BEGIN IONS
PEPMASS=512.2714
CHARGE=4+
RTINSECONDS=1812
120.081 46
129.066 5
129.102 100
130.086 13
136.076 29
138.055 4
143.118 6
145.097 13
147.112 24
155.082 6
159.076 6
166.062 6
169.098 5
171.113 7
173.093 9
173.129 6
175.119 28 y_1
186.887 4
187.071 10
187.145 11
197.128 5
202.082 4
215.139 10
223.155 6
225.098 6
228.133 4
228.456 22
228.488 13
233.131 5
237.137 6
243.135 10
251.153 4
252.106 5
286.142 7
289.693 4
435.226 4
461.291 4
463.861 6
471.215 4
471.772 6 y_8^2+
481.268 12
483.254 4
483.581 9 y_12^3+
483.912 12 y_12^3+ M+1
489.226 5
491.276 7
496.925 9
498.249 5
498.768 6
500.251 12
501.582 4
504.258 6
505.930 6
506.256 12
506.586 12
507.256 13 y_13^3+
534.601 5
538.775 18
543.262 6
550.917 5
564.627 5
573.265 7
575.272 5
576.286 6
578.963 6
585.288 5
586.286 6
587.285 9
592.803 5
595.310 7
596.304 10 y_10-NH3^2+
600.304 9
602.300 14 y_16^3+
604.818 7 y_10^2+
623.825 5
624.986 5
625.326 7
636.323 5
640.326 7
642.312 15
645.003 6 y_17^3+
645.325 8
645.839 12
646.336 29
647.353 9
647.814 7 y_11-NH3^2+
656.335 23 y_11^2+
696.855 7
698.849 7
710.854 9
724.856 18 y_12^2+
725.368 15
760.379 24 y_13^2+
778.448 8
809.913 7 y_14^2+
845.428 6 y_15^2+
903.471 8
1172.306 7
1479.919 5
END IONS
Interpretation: LKDAVAHCHEAERNIALR
Match probability: 99%
Alternatives: none found
Mods: none; Chemical formula: C86H144N30O26S; Neutral mass: 2045.056 Da

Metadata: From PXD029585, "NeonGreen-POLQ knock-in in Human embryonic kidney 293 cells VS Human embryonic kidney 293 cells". Taxonomy: Homo sapiens. Nuclear extracts (5 mg) immunoprecipitated with mNeonGreen-Trap magnetic agarose beads, on-bead trypsin/LysC digestion, C18 StageTip desalting; label-free nanoLC-MS/MS on Orbitrap Exploris 480. Digestion was done with trypsin. Mass spectrometer: Orbitrap Exploris 480. Fragmentation method: HCD.